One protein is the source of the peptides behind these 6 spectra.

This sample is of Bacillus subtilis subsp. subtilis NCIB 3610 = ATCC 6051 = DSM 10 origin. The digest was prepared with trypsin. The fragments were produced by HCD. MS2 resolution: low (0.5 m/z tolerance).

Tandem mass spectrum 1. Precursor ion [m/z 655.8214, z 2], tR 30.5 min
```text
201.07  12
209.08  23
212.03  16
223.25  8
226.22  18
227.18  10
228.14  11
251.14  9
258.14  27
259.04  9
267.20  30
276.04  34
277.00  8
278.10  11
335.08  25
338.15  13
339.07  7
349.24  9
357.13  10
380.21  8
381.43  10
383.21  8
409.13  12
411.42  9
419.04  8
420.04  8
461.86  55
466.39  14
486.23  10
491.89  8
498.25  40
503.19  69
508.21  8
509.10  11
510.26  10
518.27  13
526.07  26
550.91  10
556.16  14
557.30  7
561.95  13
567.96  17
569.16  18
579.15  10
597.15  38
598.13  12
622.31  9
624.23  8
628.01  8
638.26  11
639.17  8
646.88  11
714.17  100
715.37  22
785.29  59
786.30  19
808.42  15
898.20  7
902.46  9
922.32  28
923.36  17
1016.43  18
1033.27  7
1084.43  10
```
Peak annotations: y2 +MK 278.10, y3 +G 335.08, y5 +PA 503.19, y7 +PN 714.17, y8 +A 785.29, y9 +H 922.32, y9²⁺ 461.86, y10²⁺ +L 518.27, b3 +GMS 276.04, b5 +LH 526.07, b6 +A 597.15, b8 +PN 808.42, b11 +PAG 1033.27, b5-H2O 508.21, b6-H2O 579.15, b11-NH3 1016.43, a6 569.16, prec-H2O²⁺ 646.88, b6+i 598.13, y8+i 786.30, y9+i 923.36
Possible peptides:
- GMSLHAPNPAGMK (confidence 0.99)

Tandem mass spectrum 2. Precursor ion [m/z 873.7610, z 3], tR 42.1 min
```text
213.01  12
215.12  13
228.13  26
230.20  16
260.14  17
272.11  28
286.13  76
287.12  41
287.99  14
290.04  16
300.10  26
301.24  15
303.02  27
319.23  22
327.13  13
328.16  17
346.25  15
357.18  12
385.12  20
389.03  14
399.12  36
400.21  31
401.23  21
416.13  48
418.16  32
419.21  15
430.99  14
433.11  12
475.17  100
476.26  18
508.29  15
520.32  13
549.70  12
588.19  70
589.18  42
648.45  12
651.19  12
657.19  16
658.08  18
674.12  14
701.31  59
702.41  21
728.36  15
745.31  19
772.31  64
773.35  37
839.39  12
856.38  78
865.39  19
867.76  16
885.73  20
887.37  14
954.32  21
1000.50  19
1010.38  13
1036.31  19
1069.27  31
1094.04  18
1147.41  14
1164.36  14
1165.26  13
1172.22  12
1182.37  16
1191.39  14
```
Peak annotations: y3 +SGR 319.23, y4 +V 418.16, y5 +G 475.17, y6 +I 588.19, y7 +I 701.31, y8 +A 772.31, y10 +DI 1000.50, y19²⁺ 1010.38, b3 +TSN 303.02, b4 +L 416.13, b8 839.39, y2-NH3 215.12, b4-NH3 399.12, y5+i 476.26, y8+i 773.35
Possible peptides:
- TSNLQGTHFNDSSTEDIAIIGVSGR (confidence 0.99)

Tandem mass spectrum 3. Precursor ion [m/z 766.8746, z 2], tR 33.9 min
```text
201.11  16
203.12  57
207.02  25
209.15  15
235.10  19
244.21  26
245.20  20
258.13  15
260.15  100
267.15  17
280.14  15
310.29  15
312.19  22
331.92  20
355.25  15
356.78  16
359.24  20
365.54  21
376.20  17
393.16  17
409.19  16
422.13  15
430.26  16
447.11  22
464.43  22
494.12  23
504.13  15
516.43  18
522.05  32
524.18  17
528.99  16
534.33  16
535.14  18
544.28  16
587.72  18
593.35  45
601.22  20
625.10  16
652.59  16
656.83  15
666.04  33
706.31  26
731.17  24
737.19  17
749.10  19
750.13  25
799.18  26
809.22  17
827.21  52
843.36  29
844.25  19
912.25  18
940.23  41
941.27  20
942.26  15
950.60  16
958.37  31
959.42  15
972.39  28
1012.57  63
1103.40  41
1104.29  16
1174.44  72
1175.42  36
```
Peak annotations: y2 +IK 260.15, y3 +V 359.24, y4 +A 430.26, y5 +Y 593.35, y6 +I 706.31, y7 +H 843.36, y8 +D 958.37, y10²⁺ +DQ 601.22, y11²⁺ +E 666.04, b2 +AM 203.12, b4 +ED 447.11, b7 +QDH 827.21, b8 +I 940.23, b9 +Y 1103.40, b10 +A 1174.44, b7-H2O 809.22, y7+i 844.25, b8+i 941.27, y8+i 959.42, b9+i 1104.29, b10+i 1175.42
Possible peptides:
- AMEDQDHIYAVIK (confidence 0.99)

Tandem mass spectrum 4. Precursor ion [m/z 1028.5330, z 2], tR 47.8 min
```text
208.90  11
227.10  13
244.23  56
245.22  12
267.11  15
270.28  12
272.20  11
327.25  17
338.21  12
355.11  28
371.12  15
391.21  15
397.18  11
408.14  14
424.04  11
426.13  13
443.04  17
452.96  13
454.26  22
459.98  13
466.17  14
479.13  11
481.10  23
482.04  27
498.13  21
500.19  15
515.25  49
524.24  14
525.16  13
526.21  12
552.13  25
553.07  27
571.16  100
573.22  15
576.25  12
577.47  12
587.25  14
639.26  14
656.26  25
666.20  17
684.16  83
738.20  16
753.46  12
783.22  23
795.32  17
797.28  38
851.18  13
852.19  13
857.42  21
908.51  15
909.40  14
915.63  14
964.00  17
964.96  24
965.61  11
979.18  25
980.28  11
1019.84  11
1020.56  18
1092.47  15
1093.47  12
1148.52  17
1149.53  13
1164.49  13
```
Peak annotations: y2 +PK 244.23, y3 +F 391.21, y5 +GQ 576.25, y8 +GMS 851.18, y11 +AII 1148.52, b4 481.10, b5 +A 552.13, b7 +AD 738.20, b8 +G 795.32, b9 +I 908.51, b10 +A 979.18, b11 +I 1092.47, y2-NH3 227.10, a5 524.24, b10+i 980.28, b11+i 1093.47, y11+i 1149.53
Possible peptides:
- TIEHAADGIAIIGMSGQFPK (confidence 0.99)

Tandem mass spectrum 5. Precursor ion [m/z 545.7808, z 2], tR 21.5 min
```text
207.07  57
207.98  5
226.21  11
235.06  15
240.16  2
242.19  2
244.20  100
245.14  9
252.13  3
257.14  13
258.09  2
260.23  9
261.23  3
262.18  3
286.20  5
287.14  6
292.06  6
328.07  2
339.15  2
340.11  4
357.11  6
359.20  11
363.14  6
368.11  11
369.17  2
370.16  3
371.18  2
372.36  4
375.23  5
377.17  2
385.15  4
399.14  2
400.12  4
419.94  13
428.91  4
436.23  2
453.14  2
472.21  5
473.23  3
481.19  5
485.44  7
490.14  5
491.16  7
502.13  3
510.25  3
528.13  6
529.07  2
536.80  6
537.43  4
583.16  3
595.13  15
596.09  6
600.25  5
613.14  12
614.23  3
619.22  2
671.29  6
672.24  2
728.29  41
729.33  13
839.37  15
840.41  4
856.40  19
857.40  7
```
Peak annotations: y2 +PK 244.20, y3 +D 359.20, y4 +I 472.21, y5 +Q 600.25, y6 +A 671.29, y7 +G 728.29, y8 +Q 856.40, b2 +AY 235.06, b3 +Q 363.14, b5 +GA 491.16, b6 +Q 619.22, y8-NH3 839.37, a2 207.07, y6+i 672.24, y7+i 729.33, y8-NH3+i 840.41, y8+i 857.40
Possible peptides:
- AYQGAQIDPK (confidence 0.99)

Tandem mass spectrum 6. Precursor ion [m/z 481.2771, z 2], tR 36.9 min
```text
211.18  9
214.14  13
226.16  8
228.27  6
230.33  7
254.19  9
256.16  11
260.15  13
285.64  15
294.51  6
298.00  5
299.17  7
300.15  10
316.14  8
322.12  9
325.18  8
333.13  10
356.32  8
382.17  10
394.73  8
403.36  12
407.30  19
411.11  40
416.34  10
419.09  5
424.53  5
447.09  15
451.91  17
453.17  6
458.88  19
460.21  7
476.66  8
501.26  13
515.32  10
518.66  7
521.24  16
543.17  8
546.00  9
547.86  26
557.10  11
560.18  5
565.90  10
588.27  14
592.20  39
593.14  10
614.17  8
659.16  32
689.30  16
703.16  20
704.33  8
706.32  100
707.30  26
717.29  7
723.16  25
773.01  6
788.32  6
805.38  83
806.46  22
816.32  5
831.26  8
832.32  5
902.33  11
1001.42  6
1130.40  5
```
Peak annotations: y2 +LK 260.15, y3 +F 407.30, y4 +N 521.24, y5 +A 592.20, y6 +N 706.32, y7 +V 805.38, y7²⁺ 403.36, b3 +GVV 256.16, y6-NH3 689.30, y7-NH3 788.32, y5+i 593.14, y6+i 707.30, y7+i 806.46
Possible peptides:
- GVVNANFLK (confidence 0.99)

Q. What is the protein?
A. Polyketide synthase PksR (pksR, O31784).